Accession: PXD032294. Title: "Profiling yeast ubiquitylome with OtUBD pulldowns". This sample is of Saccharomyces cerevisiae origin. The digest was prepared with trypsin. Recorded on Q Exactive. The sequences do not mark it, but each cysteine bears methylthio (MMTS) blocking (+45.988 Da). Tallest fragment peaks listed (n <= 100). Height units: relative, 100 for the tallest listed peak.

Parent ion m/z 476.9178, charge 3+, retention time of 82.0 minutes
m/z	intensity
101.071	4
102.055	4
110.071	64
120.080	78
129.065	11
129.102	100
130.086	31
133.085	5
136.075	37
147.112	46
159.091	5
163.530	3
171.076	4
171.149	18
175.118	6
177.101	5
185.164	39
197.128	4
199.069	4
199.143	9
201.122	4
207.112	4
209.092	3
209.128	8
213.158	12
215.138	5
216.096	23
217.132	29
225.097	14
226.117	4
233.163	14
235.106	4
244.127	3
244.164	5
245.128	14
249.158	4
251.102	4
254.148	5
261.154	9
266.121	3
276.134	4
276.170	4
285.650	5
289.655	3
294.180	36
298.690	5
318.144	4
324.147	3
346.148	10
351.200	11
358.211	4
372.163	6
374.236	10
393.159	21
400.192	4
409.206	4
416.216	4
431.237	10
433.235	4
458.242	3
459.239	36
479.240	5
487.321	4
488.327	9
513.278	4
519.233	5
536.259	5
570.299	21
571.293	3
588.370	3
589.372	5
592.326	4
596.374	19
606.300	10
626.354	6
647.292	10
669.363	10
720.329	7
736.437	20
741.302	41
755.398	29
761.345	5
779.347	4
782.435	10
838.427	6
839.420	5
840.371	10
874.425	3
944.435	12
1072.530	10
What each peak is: y1 147.11; y4 433.24; y5 570.30; y5²⁺ 285.65; y6 669.36; y7 782.44; b2 225.10; b3 372.16; b4 519.23; b5 647.29; b5²⁺ 324.15; y1-H2O 129.10; y1-NH3 130.09; y4-NH3 416.22; Q immonium 101.07; H immonium 110.07; F immonium 120.08
Call: HSFFQLVHQGTK, probability 0.99
Modifications: none
Precursor mass error: +0.4 ppm
Share of listed intensity explained: 37%
Backbone bonds with an ion: 8 of 11
Source protein: Glucose-6-phosphate isomerase (PGI1, P12709)
Position in protein: 398-409
Organism: Saccharomyces cerevisiae
Precursor neutral mass: 1427.732 Da